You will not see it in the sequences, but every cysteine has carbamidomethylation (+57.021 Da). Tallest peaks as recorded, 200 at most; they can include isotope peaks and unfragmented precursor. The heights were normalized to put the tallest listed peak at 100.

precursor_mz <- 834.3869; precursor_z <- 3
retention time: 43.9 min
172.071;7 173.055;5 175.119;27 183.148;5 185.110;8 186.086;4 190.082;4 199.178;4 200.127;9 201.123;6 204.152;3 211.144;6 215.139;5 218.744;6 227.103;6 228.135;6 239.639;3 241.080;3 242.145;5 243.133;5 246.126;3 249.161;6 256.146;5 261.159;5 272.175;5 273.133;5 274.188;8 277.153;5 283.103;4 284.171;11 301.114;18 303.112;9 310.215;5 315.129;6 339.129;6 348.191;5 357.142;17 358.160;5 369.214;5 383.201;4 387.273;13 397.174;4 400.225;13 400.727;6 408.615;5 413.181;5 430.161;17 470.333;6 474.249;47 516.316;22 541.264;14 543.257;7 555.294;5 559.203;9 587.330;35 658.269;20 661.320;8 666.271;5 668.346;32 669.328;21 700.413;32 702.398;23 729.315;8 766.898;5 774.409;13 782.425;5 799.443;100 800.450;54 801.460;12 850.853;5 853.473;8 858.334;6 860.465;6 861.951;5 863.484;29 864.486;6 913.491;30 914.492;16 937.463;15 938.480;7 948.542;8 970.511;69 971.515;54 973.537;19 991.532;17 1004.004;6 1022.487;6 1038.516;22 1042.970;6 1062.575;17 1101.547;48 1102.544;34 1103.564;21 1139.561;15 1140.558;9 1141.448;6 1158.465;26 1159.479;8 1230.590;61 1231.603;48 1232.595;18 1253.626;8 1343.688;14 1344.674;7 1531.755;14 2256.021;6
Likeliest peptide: DGQEEVAENWLEMGNPWEIVR
Certainty: 99%
Molecular formula: C109H161N29O37S
Precursor mass error: +2.4 ppm
Cleavages seen: 18 of 20
Precursor neutral mass: 2500.139 Da
Ions assigned:
175.119,y1
274.188,y2
387.273,y3
516.316,y4
702.398,y5
799.443,y6
400.225,y6++
913.491,y7
970.511,y8
1101.547,y9
1230.590,y10
1343.688,y11
173.055,b2
301.114,b3
430.161,b4
559.203,b5
658.269,b6
729.315,b7
858.334,b8
1158.465,b10
782.425,y6-NH3
283.103,b3-H2O
1141.448,b10-NH3
172.071,internal-GN
186.086,internal-GQ
215.139,internal-LE-CO
243.133,internal-LE
303.112,internal-MGN
315.129,internal-GQE
358.160,internal-EEV
413.181,internal-PWE
543.257,internal-ENWL
400.727,y6++ 13C
800.450,y6 13C
801.460,y6 13C2
914.492,y7 13C
971.515,y8 13C
1102.544,y9 13C
1159.479,b10 13C
1231.603,y10 13C

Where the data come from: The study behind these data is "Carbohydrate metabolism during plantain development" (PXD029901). The analysed material came from Musa AAB Group. Sample details: material: fruit pulp; extract: phenol extraction, ammonium acetate precipitation, tryptic digest. Digest: trypsin. What were the spectra measured on? Q Exactive.